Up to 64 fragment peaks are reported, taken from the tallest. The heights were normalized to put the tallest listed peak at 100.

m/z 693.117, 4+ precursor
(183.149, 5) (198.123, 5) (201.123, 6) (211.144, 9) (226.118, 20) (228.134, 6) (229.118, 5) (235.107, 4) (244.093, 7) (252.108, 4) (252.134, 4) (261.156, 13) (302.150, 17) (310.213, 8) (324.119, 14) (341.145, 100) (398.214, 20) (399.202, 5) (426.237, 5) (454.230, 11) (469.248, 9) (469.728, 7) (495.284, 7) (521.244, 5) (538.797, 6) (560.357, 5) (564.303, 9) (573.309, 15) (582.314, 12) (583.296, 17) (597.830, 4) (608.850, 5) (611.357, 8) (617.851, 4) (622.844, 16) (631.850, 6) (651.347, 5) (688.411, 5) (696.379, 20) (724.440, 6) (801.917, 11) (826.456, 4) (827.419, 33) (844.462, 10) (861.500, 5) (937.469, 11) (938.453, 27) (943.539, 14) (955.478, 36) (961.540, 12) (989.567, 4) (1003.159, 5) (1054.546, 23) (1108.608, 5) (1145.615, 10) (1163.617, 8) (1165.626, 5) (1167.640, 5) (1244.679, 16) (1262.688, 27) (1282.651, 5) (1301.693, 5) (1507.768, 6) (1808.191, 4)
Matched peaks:
  261.156 y3+ +GGK
  398.214 y4+ +H
  469.248 y5+ +A
  583.296 y6+ +N
  696.379 y7+ +I
  827.419 y8+ +M
  955.478 y9+ +Q
  1054.546 y10+ +V
  1167.640 y11+ +L
  1282.651 y12+ +D
  1507.768 y14+ +PQ
  302.150 b3+ +PGF
  399.202 b4+ +P
  611.357 b6+ +IV
  724.440 b7+ +L
  861.500 b8+ +H
  495.284 b10++ +GA
  538.797 b11++ +S
  1163.617 b12+ +S
  582.314 b12++
  1262.688 b13+ +V
  631.850 b13++
  801.917 b16++ +PQD
  938.453 y9-NH3+
  469.728 y9-NH3++
  1145.615 b12-H2O+
  573.309 b12-H2O++
  1244.679 b13-H2O+
  622.844 b13-H2O++
  183.149 internal PI-CO
  198.123 internal PQ-CO
  201.123 internal DL-CO
  211.144 internal PI
  226.118 internal PQ
  228.134 internal VQ
  229.118 internal DL
  244.093 internal QD
  252.108 internal HGG
  310.213 internal PIV
  341.145 internal PQD
  454.230 internal PQDL
  560.357 internal PIVLH
Potential peptides:
1) PGFPIVLHGASSVPQDLVQMINAHGGK [0.99]
Chemical formula: C124H197N35O35S
Calculated mass: 2768.4432 Da
Cleavages seen: 19 of 26
Source protein: fructose-bisphosphate aldolase (fbaA, Q8KDJ7)
Taxon: Chlorobaculum tepidum
Precursor neutral mass: 2768.439 Da
Stretches of unproven order: P1-F3, I5-V6, G9-A10, P14-Q15, G25-K27

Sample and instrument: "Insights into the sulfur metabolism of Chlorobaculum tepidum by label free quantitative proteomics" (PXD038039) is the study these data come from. Sample origin: Chlorobaculum tepidum TLS. The sample: material: whole cell lysate; time: 40 hours post incubation. Enzymatic digestion was performed using trypsin. Method used for fragmentation: HCD.